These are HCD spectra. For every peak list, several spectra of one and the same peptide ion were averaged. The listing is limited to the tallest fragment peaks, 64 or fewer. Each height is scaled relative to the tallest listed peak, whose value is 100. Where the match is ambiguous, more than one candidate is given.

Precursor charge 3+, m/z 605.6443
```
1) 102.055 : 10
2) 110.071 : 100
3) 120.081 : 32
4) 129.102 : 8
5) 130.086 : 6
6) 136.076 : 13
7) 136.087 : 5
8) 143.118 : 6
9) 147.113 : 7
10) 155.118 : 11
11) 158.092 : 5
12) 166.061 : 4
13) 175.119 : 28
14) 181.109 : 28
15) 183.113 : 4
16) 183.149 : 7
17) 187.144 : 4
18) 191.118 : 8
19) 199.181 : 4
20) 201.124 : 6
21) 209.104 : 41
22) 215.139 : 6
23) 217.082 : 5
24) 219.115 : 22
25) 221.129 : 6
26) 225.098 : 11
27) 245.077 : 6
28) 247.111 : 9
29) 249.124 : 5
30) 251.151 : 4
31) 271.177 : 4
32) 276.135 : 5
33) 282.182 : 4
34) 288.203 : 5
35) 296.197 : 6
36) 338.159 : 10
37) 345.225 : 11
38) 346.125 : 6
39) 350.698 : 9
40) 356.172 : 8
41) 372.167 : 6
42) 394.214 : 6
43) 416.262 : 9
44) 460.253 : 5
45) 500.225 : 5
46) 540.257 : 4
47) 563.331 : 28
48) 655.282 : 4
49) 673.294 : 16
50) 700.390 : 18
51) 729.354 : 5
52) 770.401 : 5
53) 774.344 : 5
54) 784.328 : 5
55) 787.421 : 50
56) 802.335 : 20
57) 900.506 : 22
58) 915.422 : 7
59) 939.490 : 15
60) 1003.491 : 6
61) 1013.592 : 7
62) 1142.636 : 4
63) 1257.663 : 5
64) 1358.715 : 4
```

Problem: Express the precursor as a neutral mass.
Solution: By the relation M = (m/z − 1.00728) × 3, M is 1813.911 Da.

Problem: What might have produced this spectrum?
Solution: HAFTTDELISHFQLR [99%]

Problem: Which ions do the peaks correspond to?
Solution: 175.12: y1 | 288.20: y2 | 416.26: y3 | 563.33: y4 | 700.39: y5 | 350.70: y5 2+ | 787.42: y6 | 394.21: y6 2+ | 900.51: y7 | 1013.59: y8 | 1142.64: y9 | 1257.66: y10 | 1358.72: y11 | 209.10: b2 | 356.17: b3 | 673.29: b6 | 802.34: b7 | 915.42: b8 | 158.09: y1-NH3 | 271.18: y2-NH3 | 770.40: y6-NH3 | 338.16: b3-H2O | 540.26: b5-H2O | 655.28: b6-H2O | 784.33: b7-H2O | 181.11: a2 | 774.34: a7 | 183.11: internal IS-H2O | 191.12: internal AF-CO | 201.12: internal IS | 217.08: internal TD | 219.12: internal AF | 221.13: internal FT-CO | 225.10: internal SH | 245.08: internal DE | 249.12: internal FT | 276.14: internal FQ | 346.13: internal TDE | 372.17: internal SHF | 500.23: internal SHFQ | 102.06: immonium E | 110.07: immonium H | 120.08: immonium F

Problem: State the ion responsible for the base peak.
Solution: The annotation at m/z 110.071 is immonium H, which stands for the immonium ion of histidine.

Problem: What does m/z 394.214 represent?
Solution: m/z 394.214: y6 2+, the last 6 residues (SHFQLR), charge 2+.

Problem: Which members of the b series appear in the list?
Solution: b2, b3, b6, b7 and b8.